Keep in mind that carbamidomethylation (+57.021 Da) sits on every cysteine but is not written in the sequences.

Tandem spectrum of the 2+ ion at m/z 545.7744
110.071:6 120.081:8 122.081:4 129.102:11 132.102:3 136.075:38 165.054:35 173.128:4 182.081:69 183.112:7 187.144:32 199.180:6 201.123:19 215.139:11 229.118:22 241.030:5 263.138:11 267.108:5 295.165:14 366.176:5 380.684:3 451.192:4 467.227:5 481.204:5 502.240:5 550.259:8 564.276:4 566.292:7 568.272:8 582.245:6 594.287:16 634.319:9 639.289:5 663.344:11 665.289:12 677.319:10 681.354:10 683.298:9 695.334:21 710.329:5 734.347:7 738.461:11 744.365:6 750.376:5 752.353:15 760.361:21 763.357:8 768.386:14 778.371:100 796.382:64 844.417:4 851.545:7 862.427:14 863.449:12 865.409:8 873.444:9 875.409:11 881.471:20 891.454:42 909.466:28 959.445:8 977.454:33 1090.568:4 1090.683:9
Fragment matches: 110.071 (Imm-H) | 136.075 (Imm-Y) | 182.081 (y1) | 187.144 (int. TL-28) | 201.123 (a2) | 215.139 (int. TL) | 229.118 (b2) | 267.108 (int. EH) | 295.165 (y2) | 366.176 (int. VEH) | 467.227 (int. VEHT) | 481.204 (int. DVEH) | 566.292 (a5) | 594.287 (b5) | 634.319 (y5) | 677.319 (b6-18) | 695.334 (b6) | 763.357 (y6) | 768.386 (a7) | 778.371 (b7-18) | 796.382 (b7) | 844.417 (y7-18) | 862.427 (y7) | 881.471 (a8) | 891.454 (b8-18) | 909.466 (b8) | 959.445 (y8-18) | 977.454 (y8)
Putative peptide: LDVEHTTLY
Posterior probability: 99%
Calculated monoisotopic mass: 1089.5342 Da
Intensity explained: 67%
Bonds covered: 8 of 8
From protein: KAT8 regulatory NSL complex subunit 1 (KANSL1, Q7Z3B3)
Location: 215-223
Stretches of unproven order: none

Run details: Recorded for this sample: organism: Homo sapiens infected with Mycobacterium bovis BCG; strain: THP-1; material: macrophage-like cells (PMA-differentiated); treatment: infection with BCG-GFP; extract: HLA class I-bound peptides (W6/32 immunoprecipitation); fraction: pooled odd HPLC fractions. Protease treatment was omitted before the peptides were measured. Instrument = Orbitrap Fusion Lumos.